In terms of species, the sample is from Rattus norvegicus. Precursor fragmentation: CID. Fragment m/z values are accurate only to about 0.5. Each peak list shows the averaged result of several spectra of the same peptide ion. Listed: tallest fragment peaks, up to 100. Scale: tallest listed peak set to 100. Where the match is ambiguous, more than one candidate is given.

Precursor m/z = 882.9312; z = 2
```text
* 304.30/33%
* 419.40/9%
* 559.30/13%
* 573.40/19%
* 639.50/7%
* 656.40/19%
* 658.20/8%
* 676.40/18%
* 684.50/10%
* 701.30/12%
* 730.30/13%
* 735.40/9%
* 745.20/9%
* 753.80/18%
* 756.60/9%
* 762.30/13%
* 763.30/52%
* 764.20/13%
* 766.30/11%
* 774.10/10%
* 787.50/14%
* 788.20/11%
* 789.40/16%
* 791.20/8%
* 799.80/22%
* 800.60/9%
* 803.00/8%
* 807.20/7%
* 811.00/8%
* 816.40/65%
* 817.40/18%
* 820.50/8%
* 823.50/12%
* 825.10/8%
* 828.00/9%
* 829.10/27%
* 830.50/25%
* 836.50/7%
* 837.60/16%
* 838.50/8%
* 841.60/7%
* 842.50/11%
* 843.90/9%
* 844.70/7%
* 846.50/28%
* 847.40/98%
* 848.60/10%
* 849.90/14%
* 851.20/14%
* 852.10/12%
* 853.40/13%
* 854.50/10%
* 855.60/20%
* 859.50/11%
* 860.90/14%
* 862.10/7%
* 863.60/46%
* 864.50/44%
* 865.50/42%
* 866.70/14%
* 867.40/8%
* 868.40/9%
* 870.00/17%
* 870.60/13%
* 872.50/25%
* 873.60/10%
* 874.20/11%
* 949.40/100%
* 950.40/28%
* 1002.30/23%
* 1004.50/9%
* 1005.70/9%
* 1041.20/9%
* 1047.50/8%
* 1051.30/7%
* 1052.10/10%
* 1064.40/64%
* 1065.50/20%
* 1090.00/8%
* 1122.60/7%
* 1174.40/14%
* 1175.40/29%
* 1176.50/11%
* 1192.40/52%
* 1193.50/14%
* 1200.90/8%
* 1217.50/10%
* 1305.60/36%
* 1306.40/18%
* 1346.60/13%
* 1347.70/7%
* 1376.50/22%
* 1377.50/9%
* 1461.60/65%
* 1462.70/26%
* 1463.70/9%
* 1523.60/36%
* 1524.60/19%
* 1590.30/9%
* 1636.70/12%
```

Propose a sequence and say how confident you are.
KIFALQDWSQEDER [confident]

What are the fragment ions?
y2 = 304.30, b5 = 573.40, y5-18 = 658.20, b6 = 701.30, y12^2+ = 762.30, y6 = 763.30, y6 M+1 = 764.20, b7 = 816.40, b7 M+1 = 817.40, y7 = 949.40, y7 M+1 = 950.40, y8 = 1064.40, y8 M+1 = 1065.50, y9-18 = 1174.40, y9-17 = 1175.40, y9-17 M+1 = 1176.50, y9 = 1192.40, y9 M+1 = 1193.50, b10 = 1217.50, y10 = 1305.60, y10 M+1 = 1306.40, b11 = 1346.60, b11 M+1 = 1347.70, y11 = 1376.50, y11 M+1 = 1377.50, b12 = 1461.60, b12 M+1 = 1462.70, y12 = 1523.60, y12 M+1 = 1524.60, y13 = 1636.70

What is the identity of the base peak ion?
The peak at m/z 949.40 is the ion y7, which here means the last 7 residues (WSQEDER), charge 1+.

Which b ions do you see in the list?
b5, b6, b7, b10, b11 and b12.